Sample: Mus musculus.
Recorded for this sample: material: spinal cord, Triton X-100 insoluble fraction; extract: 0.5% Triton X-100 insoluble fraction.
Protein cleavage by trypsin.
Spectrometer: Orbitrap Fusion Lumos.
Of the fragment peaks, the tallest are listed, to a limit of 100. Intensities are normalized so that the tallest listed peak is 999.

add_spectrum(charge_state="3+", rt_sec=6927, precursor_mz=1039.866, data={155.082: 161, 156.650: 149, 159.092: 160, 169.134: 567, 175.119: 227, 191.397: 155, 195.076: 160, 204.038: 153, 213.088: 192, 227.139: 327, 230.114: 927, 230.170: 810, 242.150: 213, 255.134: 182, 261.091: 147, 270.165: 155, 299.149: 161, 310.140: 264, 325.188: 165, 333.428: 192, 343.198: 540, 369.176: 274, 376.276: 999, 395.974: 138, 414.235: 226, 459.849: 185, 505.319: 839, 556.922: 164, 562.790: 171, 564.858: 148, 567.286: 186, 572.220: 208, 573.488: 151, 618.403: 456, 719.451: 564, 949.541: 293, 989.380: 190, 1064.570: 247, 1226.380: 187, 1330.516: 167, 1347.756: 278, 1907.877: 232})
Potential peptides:
1. TQLASWSDPTEETGPVAGILDTETLEK[+229.1629]: high
Mods: a TMT 6/10/11-plex tag on K27; Theoretical neutral mass: 3116.5604 Da; Intensity explained: 57%; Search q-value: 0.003; From protein: Plectin (Plec, Q9QXS1); Species: Mus musculus; Observed mass: 3116.576 Da
Fragment matches:
m/z 376.276: y1
m/z 230.114: b2
m/z 505.319: y2
m/z 230.170: cleaved tag
m/z 719.451: y4
m/z 343.198: b3
m/z 618.403: y3
m/z 949.541: y6
m/z 1347.756: y10
m/z 1064.570: y7
m/z 414.235: b4
m/z 242.150: int. QL
m/z 213.088: b2-17
m/z 325.188: b3-18
m/z 155.082: int. GP
m/z 159.092: imm W